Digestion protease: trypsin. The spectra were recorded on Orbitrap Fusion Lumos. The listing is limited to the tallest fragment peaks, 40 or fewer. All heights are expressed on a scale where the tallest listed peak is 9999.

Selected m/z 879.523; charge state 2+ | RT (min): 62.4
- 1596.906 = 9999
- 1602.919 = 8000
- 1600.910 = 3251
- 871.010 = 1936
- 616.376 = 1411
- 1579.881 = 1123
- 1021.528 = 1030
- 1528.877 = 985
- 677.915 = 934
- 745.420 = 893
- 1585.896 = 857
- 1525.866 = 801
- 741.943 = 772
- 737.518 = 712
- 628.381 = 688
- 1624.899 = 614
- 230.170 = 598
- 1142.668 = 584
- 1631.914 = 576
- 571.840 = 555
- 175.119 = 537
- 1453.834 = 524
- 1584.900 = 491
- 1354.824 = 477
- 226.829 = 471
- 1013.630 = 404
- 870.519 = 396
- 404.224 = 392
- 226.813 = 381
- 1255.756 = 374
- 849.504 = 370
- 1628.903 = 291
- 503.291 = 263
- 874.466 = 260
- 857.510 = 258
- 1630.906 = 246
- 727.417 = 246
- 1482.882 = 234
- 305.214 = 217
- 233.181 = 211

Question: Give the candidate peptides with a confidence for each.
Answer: [TMTpro]-K[TMTpro]FEELVQTR
Reliability: confident

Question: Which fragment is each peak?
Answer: 175.12 [y1], 305.21 [cleaved tag], 404.22 [y3], 503.29 [y4], 571.84 [b4^2], 616.38 [y5], 628.38 [b5^2], 677.92 [b6^2], 727.42 [y6-H2O], 737.52 [b1], 741.94 [b7^2], 745.42 [y6], 870.52 [prec-H2O^2], 871.01 [prec-NH3^2], 874.47 [y7], 1013.63 [b3], 1021.53 [y8], 1142.67 [b4], 1255.76 [b5], 1354.82 [b6], 1482.88 [b7]

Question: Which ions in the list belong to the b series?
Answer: b1, b3, b4, b5, b6 and b7.

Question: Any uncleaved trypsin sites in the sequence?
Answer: 1; cleavage was missed after K1.

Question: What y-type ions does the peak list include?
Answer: y1, y3, y4, y5, y6, y7 and y8.

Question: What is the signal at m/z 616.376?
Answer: Identity of m/z 616.376: y5 - the last 5 residues (LVQTR), charge 1+.